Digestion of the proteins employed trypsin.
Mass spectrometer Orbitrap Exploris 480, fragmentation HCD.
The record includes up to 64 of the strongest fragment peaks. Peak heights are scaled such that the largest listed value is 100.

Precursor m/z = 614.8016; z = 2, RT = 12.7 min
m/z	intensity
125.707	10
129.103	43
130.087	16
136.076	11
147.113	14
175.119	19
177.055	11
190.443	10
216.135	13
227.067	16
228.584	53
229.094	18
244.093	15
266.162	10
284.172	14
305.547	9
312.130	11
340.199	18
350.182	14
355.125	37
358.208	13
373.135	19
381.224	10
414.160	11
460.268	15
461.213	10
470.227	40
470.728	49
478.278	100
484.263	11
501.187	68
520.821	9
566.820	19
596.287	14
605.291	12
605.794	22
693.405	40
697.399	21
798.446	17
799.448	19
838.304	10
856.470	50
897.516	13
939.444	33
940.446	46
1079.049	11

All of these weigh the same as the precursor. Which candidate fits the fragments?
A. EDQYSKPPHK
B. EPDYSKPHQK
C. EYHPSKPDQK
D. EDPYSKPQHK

The peptide is EDQYSKPPHK (A).

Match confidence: very strong
Identified fragments: y1-H2O at 129.10 | y1-NH3 at 130.09 | imm Y at 136.08 | y1 at 147.11 | b2-H2O at 227.07 | y2-H2O at 266.16 | y2 at 284.17 | b3-H2O at 355.13 | b3 at 373.14 | y3 at 381.22 | y4-H2O at 460.27 | y4 at 478.28 | precursor-H2O++ at 605.79 | y6 at 693.41 | y7 at 856.47